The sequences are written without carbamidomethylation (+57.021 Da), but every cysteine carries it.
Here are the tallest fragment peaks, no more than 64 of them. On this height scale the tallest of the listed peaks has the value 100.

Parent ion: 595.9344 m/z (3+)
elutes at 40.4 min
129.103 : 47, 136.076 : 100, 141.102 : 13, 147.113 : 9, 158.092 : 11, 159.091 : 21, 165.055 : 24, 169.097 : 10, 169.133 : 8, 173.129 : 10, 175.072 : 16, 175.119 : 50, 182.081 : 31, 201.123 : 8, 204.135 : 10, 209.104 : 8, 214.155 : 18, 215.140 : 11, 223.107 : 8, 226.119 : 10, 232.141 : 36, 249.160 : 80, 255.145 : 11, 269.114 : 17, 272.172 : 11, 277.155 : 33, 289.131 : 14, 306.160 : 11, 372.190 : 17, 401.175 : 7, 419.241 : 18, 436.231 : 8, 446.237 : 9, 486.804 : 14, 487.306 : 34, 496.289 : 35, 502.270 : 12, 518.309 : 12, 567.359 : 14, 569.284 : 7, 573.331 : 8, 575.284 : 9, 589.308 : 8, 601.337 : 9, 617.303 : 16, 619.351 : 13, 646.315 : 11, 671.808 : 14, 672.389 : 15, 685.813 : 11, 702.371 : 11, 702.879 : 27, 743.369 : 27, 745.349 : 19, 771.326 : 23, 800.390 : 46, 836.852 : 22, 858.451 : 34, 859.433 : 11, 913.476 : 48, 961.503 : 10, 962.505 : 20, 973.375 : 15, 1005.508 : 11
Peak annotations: 182.081 = y1; 269.114 = y2; 836.852 = y15 2+; 685.813 = b13 2+; 771.326 = y13-NH3 2+; 136.076 = imm. Y
Putative peptide: IGGDDRDADRPMAFSY (probable, 90%)
PTMs: none; Formula: C75H112N22O27S; Error: +1.4 ppm; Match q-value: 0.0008; Protein: Cytochrome ubiquinol oxidase subunit I (OGH68_18355, A0ABY6I8A9); Location: 487-502; Observed mass: 1784.781 Da; Residues whose order the peaks leave open: G2-A13

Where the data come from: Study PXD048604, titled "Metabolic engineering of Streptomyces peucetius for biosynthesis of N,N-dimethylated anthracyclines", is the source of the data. The sample was sourced from Streptomyces peucetius subsp. caesius. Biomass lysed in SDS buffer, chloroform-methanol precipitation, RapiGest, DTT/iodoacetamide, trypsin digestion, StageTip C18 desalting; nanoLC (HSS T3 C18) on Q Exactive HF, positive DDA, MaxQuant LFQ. Digested with trypsin. Precursors were fragmented using HCD; instrument: Q Exactive HF.